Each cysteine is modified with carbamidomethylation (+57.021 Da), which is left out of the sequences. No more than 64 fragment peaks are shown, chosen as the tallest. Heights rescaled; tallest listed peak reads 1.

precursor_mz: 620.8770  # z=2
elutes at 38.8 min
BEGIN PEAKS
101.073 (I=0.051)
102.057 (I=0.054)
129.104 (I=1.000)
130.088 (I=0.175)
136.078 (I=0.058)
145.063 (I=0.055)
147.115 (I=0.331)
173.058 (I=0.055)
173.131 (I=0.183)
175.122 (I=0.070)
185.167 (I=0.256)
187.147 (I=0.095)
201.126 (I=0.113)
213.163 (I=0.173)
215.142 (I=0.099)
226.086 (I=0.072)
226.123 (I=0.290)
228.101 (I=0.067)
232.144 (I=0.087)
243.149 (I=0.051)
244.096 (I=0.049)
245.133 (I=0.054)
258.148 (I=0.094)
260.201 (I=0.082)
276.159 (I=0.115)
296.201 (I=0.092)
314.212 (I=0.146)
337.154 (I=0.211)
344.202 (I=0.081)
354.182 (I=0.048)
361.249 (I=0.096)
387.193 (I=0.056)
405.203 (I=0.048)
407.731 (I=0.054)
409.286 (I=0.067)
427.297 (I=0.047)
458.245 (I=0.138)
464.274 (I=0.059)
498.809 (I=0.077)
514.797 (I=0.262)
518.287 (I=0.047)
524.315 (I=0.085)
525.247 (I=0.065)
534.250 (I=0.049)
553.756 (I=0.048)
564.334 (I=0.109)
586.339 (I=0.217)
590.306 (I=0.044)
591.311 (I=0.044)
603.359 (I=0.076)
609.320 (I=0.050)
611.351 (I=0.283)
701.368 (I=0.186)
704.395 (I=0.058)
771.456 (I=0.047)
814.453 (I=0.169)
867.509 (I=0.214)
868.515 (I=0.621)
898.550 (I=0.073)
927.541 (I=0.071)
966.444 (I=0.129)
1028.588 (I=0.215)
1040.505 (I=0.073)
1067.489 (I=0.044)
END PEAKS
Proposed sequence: IVTLLDKPEGR (toss-up) or LVTLLDKPEGR (toss-up)
Marked peaks for the first candidate: 514.797 (y9++) | 185.167 (a2) | 586.339 (y5) | 1028.588 (y9) | 701.368 (y6) | 213.163 (b2) | 814.453 (y7) | 314.212 (b3) | 458.245 (y4) | 564.334 (y10++) | 296.201 (b3-H2O) | 232.144 (y2) | 927.541 (y8) | 175.122 (y1) | 409.286 (b4-H2O) | 464.274 (y8++) | 102.057 (E immonium) | 407.731 (y7++) | 427.297 (b4)

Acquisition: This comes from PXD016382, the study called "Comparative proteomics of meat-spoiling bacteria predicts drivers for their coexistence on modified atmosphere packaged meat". Recorded for this sample: material: bacterial cells; medium: meat simulation medium; time: exponential growth phase. Peptides were produced with trypsin as the protease. Recorded with HCD fragmentation (instrument: Q Exactive HF-X).